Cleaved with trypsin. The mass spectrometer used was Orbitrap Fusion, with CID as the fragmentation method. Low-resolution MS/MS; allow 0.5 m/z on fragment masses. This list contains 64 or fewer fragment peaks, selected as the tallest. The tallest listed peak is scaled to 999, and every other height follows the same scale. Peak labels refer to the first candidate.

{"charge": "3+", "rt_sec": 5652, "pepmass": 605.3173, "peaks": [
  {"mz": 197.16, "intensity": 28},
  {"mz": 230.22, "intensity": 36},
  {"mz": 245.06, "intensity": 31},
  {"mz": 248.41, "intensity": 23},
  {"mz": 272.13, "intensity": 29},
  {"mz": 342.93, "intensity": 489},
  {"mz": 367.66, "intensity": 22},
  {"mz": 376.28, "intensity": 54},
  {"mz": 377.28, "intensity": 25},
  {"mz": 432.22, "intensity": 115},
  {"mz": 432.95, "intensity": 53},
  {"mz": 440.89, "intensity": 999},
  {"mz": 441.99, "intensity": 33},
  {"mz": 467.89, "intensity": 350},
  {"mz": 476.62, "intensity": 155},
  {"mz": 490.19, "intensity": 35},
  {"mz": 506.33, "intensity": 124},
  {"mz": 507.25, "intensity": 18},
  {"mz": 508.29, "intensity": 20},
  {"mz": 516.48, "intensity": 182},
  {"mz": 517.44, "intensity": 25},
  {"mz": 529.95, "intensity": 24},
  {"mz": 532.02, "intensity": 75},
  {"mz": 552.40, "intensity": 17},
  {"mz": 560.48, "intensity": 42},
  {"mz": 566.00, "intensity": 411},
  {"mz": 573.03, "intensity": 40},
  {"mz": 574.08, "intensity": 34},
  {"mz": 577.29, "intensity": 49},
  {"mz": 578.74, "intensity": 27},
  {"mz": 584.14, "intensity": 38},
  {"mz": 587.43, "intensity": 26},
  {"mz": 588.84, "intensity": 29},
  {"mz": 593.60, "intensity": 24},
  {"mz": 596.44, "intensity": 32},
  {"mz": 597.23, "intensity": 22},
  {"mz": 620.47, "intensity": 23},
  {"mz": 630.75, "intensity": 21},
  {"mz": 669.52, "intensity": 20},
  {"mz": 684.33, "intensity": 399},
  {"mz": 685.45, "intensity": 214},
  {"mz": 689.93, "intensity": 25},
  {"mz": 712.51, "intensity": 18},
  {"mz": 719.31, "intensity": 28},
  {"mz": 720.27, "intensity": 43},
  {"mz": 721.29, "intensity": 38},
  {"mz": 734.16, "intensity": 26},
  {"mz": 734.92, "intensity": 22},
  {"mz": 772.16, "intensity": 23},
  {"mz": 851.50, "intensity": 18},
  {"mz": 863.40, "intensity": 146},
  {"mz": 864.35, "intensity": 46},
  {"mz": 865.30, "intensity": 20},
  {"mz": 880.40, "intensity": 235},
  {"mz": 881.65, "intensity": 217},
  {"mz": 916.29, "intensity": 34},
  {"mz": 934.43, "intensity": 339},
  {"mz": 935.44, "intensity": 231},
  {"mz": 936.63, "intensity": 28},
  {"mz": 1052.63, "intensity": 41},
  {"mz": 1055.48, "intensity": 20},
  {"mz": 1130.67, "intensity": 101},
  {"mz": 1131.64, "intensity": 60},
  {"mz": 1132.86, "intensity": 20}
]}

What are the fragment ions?
272.13 -> y2, 684.33 -> y6, 342.93 -> y6++, 880.40 -> y8, 440.89 -> y8++, 476.62 -> y9++, 719.31 -> y13++, 863.40 -> b5, 934.43 -> b6, 516.48 -> b7++, 1130.67 -> b8, 566.00 -> b8++, 577.29 -> a3, 432.22 -> b5++ or y8-NH3++, 467.89 -> b6++ or y9-NH3++, 685.45 -> y6 isotope, 864.35 -> b5 isotope, 935.44 -> b6 isotope, 1131.64 -> b8 isotope

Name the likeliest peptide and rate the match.
[TMT6plex]-FVEEEAPVPM[Oxidation]PAPR
P(correct): 0.99

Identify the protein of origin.
PH domain-containing protein (PAPYR_4931, A0ABQ8UIS6), residues 493 to 506.

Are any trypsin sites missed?
Missed sites: 0.

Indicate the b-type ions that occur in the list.
b5, b6, b7 and b8.

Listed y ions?
y2, y6, y8, y9 and y13.